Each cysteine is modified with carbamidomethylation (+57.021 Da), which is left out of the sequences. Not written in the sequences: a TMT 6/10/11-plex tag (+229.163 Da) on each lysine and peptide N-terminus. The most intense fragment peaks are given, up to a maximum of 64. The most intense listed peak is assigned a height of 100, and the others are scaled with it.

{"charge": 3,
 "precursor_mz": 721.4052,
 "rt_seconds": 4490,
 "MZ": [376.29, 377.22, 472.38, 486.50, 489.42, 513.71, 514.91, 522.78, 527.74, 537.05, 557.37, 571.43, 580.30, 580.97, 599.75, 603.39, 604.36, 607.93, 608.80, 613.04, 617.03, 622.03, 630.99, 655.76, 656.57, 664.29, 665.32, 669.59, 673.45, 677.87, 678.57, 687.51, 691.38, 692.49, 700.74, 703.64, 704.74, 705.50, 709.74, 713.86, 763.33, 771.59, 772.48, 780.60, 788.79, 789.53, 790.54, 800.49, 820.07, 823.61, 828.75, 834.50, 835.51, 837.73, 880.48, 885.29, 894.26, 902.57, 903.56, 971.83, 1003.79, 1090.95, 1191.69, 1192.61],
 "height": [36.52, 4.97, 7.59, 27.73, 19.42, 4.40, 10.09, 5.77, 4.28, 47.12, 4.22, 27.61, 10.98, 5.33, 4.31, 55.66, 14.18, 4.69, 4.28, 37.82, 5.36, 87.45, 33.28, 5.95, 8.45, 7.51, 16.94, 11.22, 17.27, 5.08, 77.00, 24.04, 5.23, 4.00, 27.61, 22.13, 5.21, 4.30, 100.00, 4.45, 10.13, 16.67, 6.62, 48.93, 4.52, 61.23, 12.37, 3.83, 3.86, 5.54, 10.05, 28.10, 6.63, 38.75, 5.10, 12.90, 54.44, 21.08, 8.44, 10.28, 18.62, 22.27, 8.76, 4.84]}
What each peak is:
376.29,y1 +K
489.42,y2 +I
603.39,y3 +N
789.53,y5 +AD
902.57,y6 +L
1191.69,y9 +TST
665.32,y10^2 +H
700.74,y11^2 +A
763.33,b4
834.50,b5 +A
486.50,b6^2 +H
537.05,b7^2 +T
580.30,b8^2 +S
630.99,b9^2 +T
687.51,b10^2 +L
780.60,b12^2 +AD
837.73,b13^2 +N
894.26,b14^2 +I
472.38,y2-NH3
691.38,y11-H2O^2
820.07,y13-H2O^2
571.43,b8-H2O^2
622.03,b9-H2O^2
678.57,b10-H2O^2
771.59,b12-H2O^2 or y5-H2O
377.22,y1 isotope
604.36,y3 isotope
790.54,y5 isotope
835.51,b5 isotope
903.56,y6 isotope
1192.61,y9 isotope
Leading candidate: YLWAAHTSTLADNIK
Confidence: firm, 99%
PTMs: only the fixed ones | Monoisotopic mass: 2161.1937 Da | Error: +0.0 ppm | Share of listed intensity explained: 69% | Backbone bonds with an ion: 10 of 14 | Neutral mass: 2161.194 Da

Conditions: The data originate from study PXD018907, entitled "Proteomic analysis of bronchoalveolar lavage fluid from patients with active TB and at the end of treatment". Taxonomy: Homo sapiens. Enzymatic digestion was performed using trypsin. Precursors were fragmented using CID; instrument: Orbitrap Fusion Lumos. Fragment m/z values are accurate only to about 0.5.